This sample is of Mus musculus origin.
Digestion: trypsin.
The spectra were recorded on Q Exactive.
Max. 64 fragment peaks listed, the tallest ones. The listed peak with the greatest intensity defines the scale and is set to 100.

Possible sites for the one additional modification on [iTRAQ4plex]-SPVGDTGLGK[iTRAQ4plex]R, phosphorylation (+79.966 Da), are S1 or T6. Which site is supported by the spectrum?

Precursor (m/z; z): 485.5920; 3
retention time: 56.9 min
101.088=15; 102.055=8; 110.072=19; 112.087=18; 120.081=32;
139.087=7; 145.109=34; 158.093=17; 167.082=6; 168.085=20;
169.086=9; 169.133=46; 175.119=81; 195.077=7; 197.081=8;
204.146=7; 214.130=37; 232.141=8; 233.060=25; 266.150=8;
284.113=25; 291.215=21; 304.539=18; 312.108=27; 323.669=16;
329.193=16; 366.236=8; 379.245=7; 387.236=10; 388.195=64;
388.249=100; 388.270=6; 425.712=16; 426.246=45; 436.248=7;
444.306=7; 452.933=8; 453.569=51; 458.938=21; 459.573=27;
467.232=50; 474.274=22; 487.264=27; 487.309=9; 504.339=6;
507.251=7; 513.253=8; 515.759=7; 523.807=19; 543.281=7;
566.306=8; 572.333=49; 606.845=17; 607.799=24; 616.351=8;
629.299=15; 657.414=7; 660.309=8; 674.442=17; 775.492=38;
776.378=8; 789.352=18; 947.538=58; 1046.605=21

The modification is assigned to S1: [iTRAQ4plex]-S[Phospho]PVGDTGLGK[iTRAQ4plex]R. The observation of y6²⁺ at 388.249, y10²⁺ at 572.333 and y8 at 947.538 is consistent with S1 and inconsistent with T6.

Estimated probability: 0.99
Annotation:
112.087  immonium R-NH3
145.109  cleaved tag
158.093  y1-NH3
175.119  y1
284.113  a1
312.108  b1
379.245  y6-H2O²⁺
388.249  y6²⁺
452.933  precursor-H3PO4³⁺
474.274  y8²⁺
487.309  y3-NH3
504.339  y3
523.807  y9²⁺
572.333  y10²⁺
657.414  y5-NH3
674.442  y5
775.492  y6
947.538  y8
1046.605  y9